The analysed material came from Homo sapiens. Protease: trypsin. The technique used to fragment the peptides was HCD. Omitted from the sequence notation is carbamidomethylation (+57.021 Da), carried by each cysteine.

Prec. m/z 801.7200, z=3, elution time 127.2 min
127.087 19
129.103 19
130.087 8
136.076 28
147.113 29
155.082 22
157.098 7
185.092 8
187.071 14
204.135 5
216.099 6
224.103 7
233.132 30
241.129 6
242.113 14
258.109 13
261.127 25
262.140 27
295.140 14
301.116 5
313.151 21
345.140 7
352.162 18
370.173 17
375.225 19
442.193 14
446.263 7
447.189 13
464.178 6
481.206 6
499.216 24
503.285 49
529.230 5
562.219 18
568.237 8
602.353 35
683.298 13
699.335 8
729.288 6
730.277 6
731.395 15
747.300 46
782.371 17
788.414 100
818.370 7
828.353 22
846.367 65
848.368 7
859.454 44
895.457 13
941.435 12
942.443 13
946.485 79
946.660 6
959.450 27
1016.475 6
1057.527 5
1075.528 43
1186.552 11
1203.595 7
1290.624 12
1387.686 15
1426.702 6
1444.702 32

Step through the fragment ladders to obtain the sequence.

Neutral mass 2402.138 Da (precursor m/z 801.7200, 3+).

Here is the y series, read from the C-terminus and starting from water plus a proton (19.018):
y1 147.113: +128.095 = K
y2 262.140: +115.027 = D
y3 375.225: +113.085 = L/I
y4 446.263: +71.038 = A
y5 503.285: +57.022 = G
y6 602.353: +99.068 = V
y7 731.395: +129.042 = E
y8 788.414: +57.019 = G
y9 859.454: +71.040 = A
y10 946.485: +87.031 = S
y11 1075.528: +129.043 = E
y12 1203.595: +128.067 = Q
y13 1290.624: +87.029 = S
y15 1444.702: +154.078 = a gap that may be G + P (this step gives no order)
Last y ion to MH+: 958.44 = an unresolved gap

Beginning at a proton (1.007), read the b ions from the N-terminus:
b2 261.127: +260.120 = a gap that may be L/I + M(+15.99), or P + Y (this step gives no order)
b? 447.189: +186.062 = a gap that may be W, or A + D, or E + G (this step gives no order)
b? 562.219: +115.030 = D
b? 747.300: +185.081 = a gap that may be A + N, or G + Q (this step gives no order)
b? 846.367: +99.067 = V
b? 959.450: +113.083 = L/I
b? 1016.475: +57.025 = G

Joining the ladders at b 1016.475 and y 1290.624: 97.05 = P

From these steps alone: (260.120 Da)(186.062 Da)D(185.081 Da)VLGPSQESAGEVGALDK. I and L are not distinguished.

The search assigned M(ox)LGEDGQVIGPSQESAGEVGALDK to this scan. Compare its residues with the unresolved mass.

- M(ox)L: calculated 260.119, observed 260.120
- GE: calculated 186.064, observed 186.062
- GQ: calculated 185.080, observed 185.081
Its calculated mass is 2402.127 Da, and the precursor gives 2402.138.

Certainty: very high, 99%
Annotation: y(8) at 788.414, y(10) at 946.485, b(8) at 846.367, y(5) at 503.285, b(7) at 747.300, y(9) at 859.454, y(11) at 1075.528, y(6) at 602.353, y(15) at 1444.702, a(2) at 233.132, y(1) at 147.113, b(9) at 959.450, y(2) at 262.140, b(2) at 261.127, b(8)-18 at 828.353, internal-GP at 155.082, internal-PSQ at 313.151, y(1)-18 at 129.103, internal-GP-28 at 127.087, y(3) at 375.225, b(5) at 562.219, internal-GPSQ at 370.173, b(8)-64 at 782.371, y(7) at 731.395, internal-GPS at 242.113, internal-PSQ-18 at 295.140, internal-GE at 187.071, internal-PSQE at 442.193, internal-QE at 258.109, b(7)-64 at 683.298, b(9)-64 at 895.457, b(9)-18 M+1 at 942.443, b(4) at 447.189, y(13) at 1290.624, b(9)-18 at 941.435, y(12)-17 at 1186.552, y(1)-17 at 130.087, internal-PS at 185.092, y(12) at 1203.595, a(8) at 818.370, y(4) at 446.263, internal-VG at 157.098, internal-SQE at 345.140, internal-GPS-18 at 224.103, b(10) at 1016.475, internal-SQ at 216.099, b(7)-18 at 729.288, b(7)-17 at 730.277, internal-DGQ at 301.116, internal-PSQES at 529.230, y(11)-18 at 1057.527